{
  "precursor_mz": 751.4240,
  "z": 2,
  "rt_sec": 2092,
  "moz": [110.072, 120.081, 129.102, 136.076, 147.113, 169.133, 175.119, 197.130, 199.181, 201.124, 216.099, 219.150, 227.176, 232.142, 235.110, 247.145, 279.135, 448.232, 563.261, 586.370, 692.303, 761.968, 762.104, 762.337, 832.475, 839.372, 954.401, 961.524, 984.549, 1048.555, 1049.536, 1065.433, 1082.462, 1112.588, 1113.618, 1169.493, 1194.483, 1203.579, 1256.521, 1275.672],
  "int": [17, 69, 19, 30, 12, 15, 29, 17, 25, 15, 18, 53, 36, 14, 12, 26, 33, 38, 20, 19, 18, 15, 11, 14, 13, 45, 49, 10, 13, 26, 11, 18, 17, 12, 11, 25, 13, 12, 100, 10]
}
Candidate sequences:
1) ILVQSEM(+15.99)VGAIIGR	confident, 99%
Mods: oxidation on M7; Theoretical neutral mass: 1500.8334 Da; Intensity explained: 20%; Protein match: IGF-II mRNA-binding protein, isoform L (Imp, M9NF14); Protein positions: 147-160; Organism: Drosophila melanogaster; Observed mass: 1500.833 Da; Order not shown by the fragments: V3-Q4, M7-V8, G9-I12
Peak labels: 175.119 y1, 199.181 a2, 227.176 b2, 232.142 y2, 586.370 y6, 832.475 y8, 961.524 y9, 984.549 y10-CH4SO, 1048.555 y10, 1275.672 y12

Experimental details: Sampled organism(s): Drosophila melanogaster. Conditions of this sample: strain: Schneider 2 (S2) cells; material: cultured cells; medium: Sf-900II serum-free medium. Protein cleavage by trypsin.